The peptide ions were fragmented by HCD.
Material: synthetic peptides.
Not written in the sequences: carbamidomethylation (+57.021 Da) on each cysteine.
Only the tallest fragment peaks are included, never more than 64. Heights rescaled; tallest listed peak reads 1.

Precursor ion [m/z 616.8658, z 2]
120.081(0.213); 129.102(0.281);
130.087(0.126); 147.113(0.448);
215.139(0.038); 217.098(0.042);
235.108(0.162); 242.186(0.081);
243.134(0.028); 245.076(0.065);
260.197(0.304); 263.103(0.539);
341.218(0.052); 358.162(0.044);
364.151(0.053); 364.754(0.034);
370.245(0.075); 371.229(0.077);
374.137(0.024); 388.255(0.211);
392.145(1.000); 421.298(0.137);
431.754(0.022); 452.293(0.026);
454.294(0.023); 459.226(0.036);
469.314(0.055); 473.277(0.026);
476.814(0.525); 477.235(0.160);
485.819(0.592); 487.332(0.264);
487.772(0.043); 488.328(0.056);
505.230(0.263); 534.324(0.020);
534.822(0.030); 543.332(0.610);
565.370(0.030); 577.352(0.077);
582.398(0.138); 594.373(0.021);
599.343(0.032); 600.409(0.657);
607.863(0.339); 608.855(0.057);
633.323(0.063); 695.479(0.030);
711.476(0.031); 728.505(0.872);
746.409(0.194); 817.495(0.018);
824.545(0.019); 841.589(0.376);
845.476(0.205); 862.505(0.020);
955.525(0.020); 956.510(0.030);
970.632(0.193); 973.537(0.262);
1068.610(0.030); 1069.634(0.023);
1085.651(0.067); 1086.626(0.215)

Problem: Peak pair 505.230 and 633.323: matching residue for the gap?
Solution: Gap 128.093: lysine (K), residue mass 128.095.

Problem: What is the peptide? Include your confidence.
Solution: FDEIKLVQIK
ID confidence: 99%

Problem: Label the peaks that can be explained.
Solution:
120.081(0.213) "imm. F"; 129.102(0.281) "y1-H2O";
130.087(0.126) "y1-NH3"; 147.113(0.448) "y1";
215.139(0.038) "internal EI-CO"; 217.098(0.042) "none";
235.108(0.162) "a2"; 242.186(0.081) "y2-H2O";
243.134(0.028) "internal EI"; 245.076(0.065) "internal DE";
260.197(0.304) "y2"; 263.103(0.539) "b2";
341.218(0.052) "internal LVQ"; 358.162(0.044) "internal DEI";
364.151(0.053) "a3"; 364.754(0.034) "y6++";
370.245(0.075) "y3-H2O"; 371.229(0.077) "y3-NH3";
374.137(0.024) "b3-H2O"; 388.255(0.211) "y3";
392.145(1.000) "b3"; 421.298(0.137) "y7++";
431.754(0.022) "none"; 452.293(0.026) "none";
454.294(0.023) "none"; 459.226(0.036) "none";
469.314(0.055) "y4-H2O"; 473.277(0.026) "none";
476.814(0.525) "y8-H2O++"; 477.235(0.160) "a4";
485.819(0.592) "y8++"; 487.332(0.264) "none";
487.772(0.043) "none"; 488.328(0.056) "none";
505.230(0.263) "b4"; 534.324(0.020) "y9-H2O++";
534.822(0.030) "y9-NH3++"; 543.332(0.610) "y9++";
565.370(0.030) "none"; 577.352(0.077) "none";
582.398(0.138) "none"; 594.373(0.021) "none";
599.343(0.032) "none"; 600.409(0.657) "y5";
607.863(0.339) "precursor-H2O++"; 608.855(0.057) "none";
633.323(0.063) "b5"; 695.479(0.030) "none";
711.476(0.031) "y6-NH3"; 728.505(0.872) "y6";
746.409(0.194) "b6"; 817.495(0.018) "none";
824.545(0.019) "none"; 841.589(0.376) "y7";
845.476(0.205) "b7"; 862.505(0.020) "none";
955.525(0.020) "b8-H2O"; 956.510(0.030) "b8-NH3";
970.632(0.193) "y8"; 973.537(0.262) "b8";
1068.610(0.030) "b9-H2O"; 1069.634(0.023) "none";
1085.651(0.067) "y9"; 1086.626(0.215) "b9"

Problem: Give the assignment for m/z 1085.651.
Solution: m/z 1085.651 = y9; the last 9 residues (DEIKLVQIK), charge 1+.